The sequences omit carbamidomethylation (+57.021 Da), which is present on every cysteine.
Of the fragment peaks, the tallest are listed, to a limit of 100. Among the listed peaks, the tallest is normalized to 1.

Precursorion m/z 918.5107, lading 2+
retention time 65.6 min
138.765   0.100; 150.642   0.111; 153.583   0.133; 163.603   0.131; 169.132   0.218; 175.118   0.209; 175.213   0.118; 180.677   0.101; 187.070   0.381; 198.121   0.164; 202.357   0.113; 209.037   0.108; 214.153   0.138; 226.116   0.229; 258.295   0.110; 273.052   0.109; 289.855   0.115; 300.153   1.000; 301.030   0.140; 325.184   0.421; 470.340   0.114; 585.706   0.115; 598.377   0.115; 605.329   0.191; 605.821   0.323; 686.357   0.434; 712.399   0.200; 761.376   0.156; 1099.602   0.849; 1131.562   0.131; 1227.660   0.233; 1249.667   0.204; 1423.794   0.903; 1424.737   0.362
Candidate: GELLPVQPLKAESALDR
Match probability: 0.90
Chemical formula: C81H138N22O26 | Calculated monoisotopic mass: 1835.0153 Da | Precursor mass error: -4.6 ppm | Backbone bonds with an ion: 7 of 16 | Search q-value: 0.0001 | Source protein: Small ribosomal subunit protein uS3 (rpsC, A0A0K2G9M2) | Residues: 204-220 | Precursor neutral mass: 1835.007 Da
What each peak is: y1 = 175.118 | b2 = 187.070 | int. QP-CO = 198.121 | int. QP = 226.116 | b3 = 300.153 | int. PVQ = 325.184 | y11-H2O^2+ = 605.329 | y11-NH3^2+ = 605.821 | y13^2+ = 712.399 | y7 = 761.376 | y10 = 1099.602 | y11 = 1227.660 | y13 = 1423.794

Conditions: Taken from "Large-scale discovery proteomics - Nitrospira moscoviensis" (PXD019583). Sample origin: Nitrospira moscoviensis. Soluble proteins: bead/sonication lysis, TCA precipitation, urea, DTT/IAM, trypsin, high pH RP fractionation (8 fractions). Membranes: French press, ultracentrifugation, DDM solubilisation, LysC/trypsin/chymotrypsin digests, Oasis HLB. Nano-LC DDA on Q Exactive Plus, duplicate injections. Experimental condition: run type: fraction series; strain: M-1; genome: NZ_CP011801.1; material: cells; medium: NOB mineral salts medium with nitrite; setting: membrane bioreactor, steady state; extract: soluble protein fraction, high pH reversed-phase fractionated; fraction: high pH fraction 4. The digest was prepared with trypsin.